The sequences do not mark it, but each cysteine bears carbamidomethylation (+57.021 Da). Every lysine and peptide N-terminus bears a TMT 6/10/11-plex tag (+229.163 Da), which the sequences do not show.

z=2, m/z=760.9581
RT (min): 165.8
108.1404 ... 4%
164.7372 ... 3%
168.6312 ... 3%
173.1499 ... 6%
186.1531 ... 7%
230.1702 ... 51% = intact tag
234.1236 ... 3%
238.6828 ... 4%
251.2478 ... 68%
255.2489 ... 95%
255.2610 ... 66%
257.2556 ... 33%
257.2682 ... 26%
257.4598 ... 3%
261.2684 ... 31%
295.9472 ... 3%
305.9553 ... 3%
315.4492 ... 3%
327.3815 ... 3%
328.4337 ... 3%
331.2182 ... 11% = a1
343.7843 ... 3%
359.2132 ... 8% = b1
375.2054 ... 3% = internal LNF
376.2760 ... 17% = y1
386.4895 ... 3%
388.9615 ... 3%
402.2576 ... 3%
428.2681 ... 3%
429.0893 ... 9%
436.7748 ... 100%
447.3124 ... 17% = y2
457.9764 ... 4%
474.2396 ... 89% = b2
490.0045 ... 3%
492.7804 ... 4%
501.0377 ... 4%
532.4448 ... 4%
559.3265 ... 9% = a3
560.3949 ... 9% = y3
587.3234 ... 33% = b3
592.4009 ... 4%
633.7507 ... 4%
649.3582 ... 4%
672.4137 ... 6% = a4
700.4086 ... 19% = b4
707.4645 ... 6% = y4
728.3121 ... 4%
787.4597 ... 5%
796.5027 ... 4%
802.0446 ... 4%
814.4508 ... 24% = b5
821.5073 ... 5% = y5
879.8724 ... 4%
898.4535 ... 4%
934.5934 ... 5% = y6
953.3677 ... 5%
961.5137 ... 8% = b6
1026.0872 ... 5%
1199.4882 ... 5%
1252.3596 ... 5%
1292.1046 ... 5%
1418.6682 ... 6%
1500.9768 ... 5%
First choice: EDILNFLAK
Conf.: almost certain
PTMs: only the fixed ones
Explained intensity: 35%
Cleavages seen: 8 of 8
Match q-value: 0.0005
Protein match: Dihydrolipoamide acetyltransferase component of pyruvate dehydrogenase complex (A0A3Q2D7W0)
Protein's organism: Cyprinodon variegatus
Observed mass: 1519.902 Da

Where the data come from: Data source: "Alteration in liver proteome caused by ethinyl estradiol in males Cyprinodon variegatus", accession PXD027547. The sample originates from Cyprinodon variegatus. Proteins were proteolysed with trypsin. The experiment used LTQ Orbitrap Elite as its mass spectrometer.